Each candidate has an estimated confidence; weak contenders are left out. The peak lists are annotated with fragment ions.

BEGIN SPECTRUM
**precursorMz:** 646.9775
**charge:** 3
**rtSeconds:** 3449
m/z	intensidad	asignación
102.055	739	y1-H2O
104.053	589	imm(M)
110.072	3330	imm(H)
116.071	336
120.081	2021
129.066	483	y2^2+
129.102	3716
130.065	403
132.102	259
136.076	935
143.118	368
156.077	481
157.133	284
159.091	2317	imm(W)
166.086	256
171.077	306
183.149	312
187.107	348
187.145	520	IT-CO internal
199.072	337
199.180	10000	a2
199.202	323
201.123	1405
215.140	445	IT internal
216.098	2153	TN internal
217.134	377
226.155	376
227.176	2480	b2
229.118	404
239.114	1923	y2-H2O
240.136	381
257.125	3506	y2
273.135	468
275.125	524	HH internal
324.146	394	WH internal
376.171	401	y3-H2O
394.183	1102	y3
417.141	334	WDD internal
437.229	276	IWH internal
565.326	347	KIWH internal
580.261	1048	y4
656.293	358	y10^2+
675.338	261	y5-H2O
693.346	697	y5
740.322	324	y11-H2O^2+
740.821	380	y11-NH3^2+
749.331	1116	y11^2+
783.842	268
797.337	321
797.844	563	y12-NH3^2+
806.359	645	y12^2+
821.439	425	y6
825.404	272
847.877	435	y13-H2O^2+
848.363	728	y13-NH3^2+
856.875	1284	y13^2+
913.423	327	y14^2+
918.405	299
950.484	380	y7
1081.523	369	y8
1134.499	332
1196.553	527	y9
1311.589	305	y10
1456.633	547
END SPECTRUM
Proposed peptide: IITNWDDMEKIWHHT
Estimated probability: 0.99
Other contenders: none
Modified residues: none
Formula: C88H127N23O25S
Calculated mass: 1937.9094 Da
Error: +0.6 ppm
Share of listed intensity explained: 72%
Cleavages seen: 13 of 14
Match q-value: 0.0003
Stretches of unproven order: H14-T15

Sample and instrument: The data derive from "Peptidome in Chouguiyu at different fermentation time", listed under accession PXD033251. Biological source: Siniperca chuatsi. Recorded for this sample: material: fermented fish (Chouguiyu); treatment: spontaneous fermentation; time: 8 days fermentation; extract: peptide extract (0.01 M HCl, ethanol deproteinised). Measurement was carried out with no protease digestion. MS/MS on Q Exactive HF, fragmentation by HCD.